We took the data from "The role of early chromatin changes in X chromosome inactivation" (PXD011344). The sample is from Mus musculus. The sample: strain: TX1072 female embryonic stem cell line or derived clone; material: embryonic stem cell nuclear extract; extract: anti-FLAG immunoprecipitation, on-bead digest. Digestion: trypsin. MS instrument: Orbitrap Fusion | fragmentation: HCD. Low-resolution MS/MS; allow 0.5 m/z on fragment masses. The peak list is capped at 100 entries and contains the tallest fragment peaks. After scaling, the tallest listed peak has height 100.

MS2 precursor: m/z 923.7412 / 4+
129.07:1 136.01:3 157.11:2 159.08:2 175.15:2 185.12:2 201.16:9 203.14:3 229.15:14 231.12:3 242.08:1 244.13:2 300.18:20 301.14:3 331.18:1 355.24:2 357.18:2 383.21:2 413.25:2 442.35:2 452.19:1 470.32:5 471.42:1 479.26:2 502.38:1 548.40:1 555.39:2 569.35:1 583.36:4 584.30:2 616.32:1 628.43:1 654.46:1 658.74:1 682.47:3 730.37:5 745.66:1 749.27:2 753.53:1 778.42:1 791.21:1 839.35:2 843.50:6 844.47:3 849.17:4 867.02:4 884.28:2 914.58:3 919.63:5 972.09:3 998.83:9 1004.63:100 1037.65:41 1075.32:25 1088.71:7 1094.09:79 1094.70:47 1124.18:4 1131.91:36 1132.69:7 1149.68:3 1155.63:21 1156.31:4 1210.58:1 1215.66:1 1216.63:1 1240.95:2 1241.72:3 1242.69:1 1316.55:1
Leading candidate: DLALGLVPGDRLVEINGQNVENKSRDEIVEMIR
Match confidence: good
Runners-up: none close
Mods: none; Chemical formula: C157H267N47O53S; Calculated mass: 3690.9363 Da; Bonds covered: 11 of 32; Protein match: Unconventional myosin-XVIIIa (Myo18a, Q9JMH9); Location: 265-297; Neutral mass: 3690.936 Da
Annotated peaks: {"y1": 175.15, "y8": 1004.63, "y23^3+": 914.58, "y28^3+": 1075.32, "y29^3+": 1094.09, "y30^3+": 1131.91, "y31^3+": 1155.63, "b2": 229.15, "b3": 300.18, "b4": 413.25, "b5": 470.32, "b6": 583.36, "b7": 682.47, "b17^2+": 867.02, "b20^2+": 1037.65, "a2": 201.16, "b5 13C": 471.42}